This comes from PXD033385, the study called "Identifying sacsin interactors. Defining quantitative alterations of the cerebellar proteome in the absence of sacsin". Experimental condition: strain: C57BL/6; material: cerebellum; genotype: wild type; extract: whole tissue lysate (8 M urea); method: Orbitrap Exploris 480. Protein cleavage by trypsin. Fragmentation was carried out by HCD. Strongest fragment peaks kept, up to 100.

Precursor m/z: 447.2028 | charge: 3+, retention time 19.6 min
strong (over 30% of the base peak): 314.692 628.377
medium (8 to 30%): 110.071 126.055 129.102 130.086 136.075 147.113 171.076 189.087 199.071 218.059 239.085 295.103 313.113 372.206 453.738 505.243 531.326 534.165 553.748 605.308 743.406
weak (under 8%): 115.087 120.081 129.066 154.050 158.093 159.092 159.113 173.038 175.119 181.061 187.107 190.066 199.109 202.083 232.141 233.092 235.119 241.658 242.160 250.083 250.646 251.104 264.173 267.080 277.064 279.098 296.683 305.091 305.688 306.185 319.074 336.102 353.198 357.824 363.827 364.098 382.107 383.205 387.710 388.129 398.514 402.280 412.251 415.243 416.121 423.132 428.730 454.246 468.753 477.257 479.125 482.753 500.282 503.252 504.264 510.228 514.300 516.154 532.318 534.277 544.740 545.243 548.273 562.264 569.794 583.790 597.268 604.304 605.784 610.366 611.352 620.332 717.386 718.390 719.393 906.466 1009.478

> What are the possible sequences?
{"ESNCYDPERVK": 0.99}

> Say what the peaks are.
ion	m/z
y1-H2O	129.102
y1-NH3	130.086
Y immonium	136.075
y1	147.113
a2	189.087
int(NC-CO)	190.066
b2-H2O	199.071
int(SN)	202.083
int(NC)	218.059
int(CY-CO)	239.085
int(YD-CO)	251.104
int(CY)	267.080
int(YD)	279.098
int(SNC)	305.091
y5-H2O++	305.688
b3-H2O	313.113
y5++	314.692
y6++	372.206
int(CYD)	382.107
int(PER)	383.205
y3	402.280
b4-H2O	416.121
y7++	453.738
y8++	505.243
y4-NH3	514.300
y4	531.326
y9-NH3++	553.748
y9++	562.264
y10-NH3++	597.268
y10++	605.784
y5-H2O	610.366
y5-NH3	611.352
y5	628.377
y6	743.406
y7	906.466
y8	1009.478

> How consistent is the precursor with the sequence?
Theory gives m/z 447.2031; the error is then -0.6 ppm.